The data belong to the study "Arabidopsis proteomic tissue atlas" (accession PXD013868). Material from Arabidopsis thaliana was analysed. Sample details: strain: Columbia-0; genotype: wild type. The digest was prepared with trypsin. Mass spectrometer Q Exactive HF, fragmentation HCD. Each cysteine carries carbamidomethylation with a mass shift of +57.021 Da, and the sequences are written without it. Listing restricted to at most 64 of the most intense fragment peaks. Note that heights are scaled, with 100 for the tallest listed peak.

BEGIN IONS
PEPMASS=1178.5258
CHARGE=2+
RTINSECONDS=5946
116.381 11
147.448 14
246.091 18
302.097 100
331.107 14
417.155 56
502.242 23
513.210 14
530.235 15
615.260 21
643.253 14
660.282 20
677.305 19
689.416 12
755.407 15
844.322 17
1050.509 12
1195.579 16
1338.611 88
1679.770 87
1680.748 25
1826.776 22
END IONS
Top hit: NMNGIFPEDPGQLVNEYCMK, 90%
Precursor error: +1.6 ppm
Intensity explained: 60%
Bond coverage: 6 of 19
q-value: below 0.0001
Stretches of unproven order: N1-M2, N3-G4, P7-D9, P10-V14, N15-K20
Matched peaks:
| m/z | ion |
|---|---|
| 1338.611 | y11 |
| 1679.770 | y14 |
| 417.155 | b4 |
| 502.242 | a5 |
| 1826.776 | y15 |
| 660.282 | b6-NH3 |
| 677.305 | b6 |
| 246.091 | b2 |
| 844.322 | y6 |
| 530.235 | b5 |
| 513.210 | b5-NH3 |